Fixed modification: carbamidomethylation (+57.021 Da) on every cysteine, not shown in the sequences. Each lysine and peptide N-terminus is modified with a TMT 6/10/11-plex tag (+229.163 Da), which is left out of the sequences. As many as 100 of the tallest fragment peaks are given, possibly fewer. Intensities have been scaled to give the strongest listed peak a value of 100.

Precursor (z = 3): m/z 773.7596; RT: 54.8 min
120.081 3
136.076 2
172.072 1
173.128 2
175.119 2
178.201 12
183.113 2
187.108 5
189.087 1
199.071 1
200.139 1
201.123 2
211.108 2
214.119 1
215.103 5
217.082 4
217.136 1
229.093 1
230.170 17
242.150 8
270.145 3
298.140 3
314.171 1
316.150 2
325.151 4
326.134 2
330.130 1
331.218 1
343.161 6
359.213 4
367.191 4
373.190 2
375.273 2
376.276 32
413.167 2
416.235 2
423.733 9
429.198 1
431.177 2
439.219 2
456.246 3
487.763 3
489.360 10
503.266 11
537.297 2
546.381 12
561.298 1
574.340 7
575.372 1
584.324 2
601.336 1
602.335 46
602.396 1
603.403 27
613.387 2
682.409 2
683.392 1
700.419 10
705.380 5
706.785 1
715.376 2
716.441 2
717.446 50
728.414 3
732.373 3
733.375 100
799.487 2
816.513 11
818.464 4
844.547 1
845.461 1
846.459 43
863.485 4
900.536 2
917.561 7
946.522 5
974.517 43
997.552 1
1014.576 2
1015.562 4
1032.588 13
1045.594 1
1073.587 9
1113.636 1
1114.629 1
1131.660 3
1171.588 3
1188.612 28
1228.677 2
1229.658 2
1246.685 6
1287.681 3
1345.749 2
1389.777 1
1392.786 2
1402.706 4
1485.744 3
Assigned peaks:
- 376.276: y1
- 489.360: y2
- 546.381: y3
- 603.403: y4
- 717.446: y5
- 816.513: y6
- 917.561: y7
- 1032.588: y8
- 1131.660: y9
- 1246.685: y10
- 1345.749: y11
- 359.213: b1
- 416.235: b2
- 503.266: b3
- 602.335: b4
- 733.375: b5
- 846.459: b6
- 974.517: b7
- 1073.587: b8
- 1188.612: b9
- 1287.681: b10
- 1402.706: b11
- 700.419: y5-NH3
- 799.487: y6-NH3
- 900.536: y7-NH3
- 1014.576: y8-H2O
- 1015.562: y8-NH3
- 1114.629: y9-NH3
- 1228.677: y10-H2O
- 1229.658: y10-NH3
- 584.324: b4-H2O
- 1171.588: b9-NH3
- 1485.744: b12-H2O
- 331.218: a1
- 574.340: a4
- 705.380: a5
- 818.464: a6
- 946.522: a7
- 1045.594: a8
- 172.072: int. NG
- 173.128: int. TV-CO
- 183.113: int. TV-H2O
- 187.108: int. SV
- 189.087: int. DT-CO
- 199.071: int. DT-H2O
- 201.123: int. TV
- 214.119: int. VN
- 215.103: int. VD
- 217.082: int. DT
- 229.093: int. NGG
- 242.150: int. LQ
- 298.140: int. VDT-H2O
- 314.171: int. VDV
- 316.150: int. VDT
- 330.130: int. DVD
- 343.161: int. QVD
- 373.190: int. MLQ
- 429.198: int. VDVD
- 431.177: int. DVDT
- 456.246: int. LQVD
- 230.170: intact tag
Plausible peptides:
1. EGSVMLQVDVDTVNGGLK [confident, 99%]
PTMs: only the fixed ones
Elemental formula: C94[13C]8H173N23[15N]2O33S
Mass error: +0.5 ppm
Bonds covered: 17 of 17
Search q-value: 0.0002
Species: Mus musculus
Order not shown by the fragments: none

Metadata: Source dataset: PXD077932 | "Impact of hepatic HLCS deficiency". This sample is of Mus musculus origin. The peptides come from proteins digested with trypsin. Which instrument and fragmentation? Orbitrap Fusion Lumos and HCD.